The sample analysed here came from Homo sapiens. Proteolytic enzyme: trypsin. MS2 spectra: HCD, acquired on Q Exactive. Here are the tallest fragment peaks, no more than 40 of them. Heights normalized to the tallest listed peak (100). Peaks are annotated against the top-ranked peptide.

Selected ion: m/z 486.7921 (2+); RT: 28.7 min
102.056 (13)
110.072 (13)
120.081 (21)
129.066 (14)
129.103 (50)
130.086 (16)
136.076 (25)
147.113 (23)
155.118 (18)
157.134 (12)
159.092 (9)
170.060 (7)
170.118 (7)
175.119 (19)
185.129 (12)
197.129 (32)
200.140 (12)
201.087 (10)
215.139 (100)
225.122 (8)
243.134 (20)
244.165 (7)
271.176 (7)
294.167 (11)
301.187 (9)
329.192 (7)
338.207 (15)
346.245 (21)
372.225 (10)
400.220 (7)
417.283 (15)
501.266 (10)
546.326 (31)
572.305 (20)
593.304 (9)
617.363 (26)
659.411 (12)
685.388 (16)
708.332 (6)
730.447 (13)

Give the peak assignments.
y1 +K = 147.113 | y3 +KA = 346.245 | y4 +A = 417.283 | y5 +E = 546.326 | y6 +A = 617.363 | y7 +L = 730.447 | b2 +EL = 243.134 | y1-H2O = 129.103 | y1-NH3 = 130.086 | y2-H2O = 200.140 | b2-H2O = 225.122 | b3-H2O = 338.207 | a1 = 102.056 | a2 = 215.139 | int(LA-CO) = 157.134 | int(LA) = 185.129 | int(AE) = 201.087 | int(AKA) = 271.176 | int(AEAK) = 400.220

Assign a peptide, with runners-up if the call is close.
ELLAEAKAK
Probability correct: 0.99

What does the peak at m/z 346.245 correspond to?
m/z 346.245 corresponds to y3, i.e. the last 3 residues (KAK), charge 1+.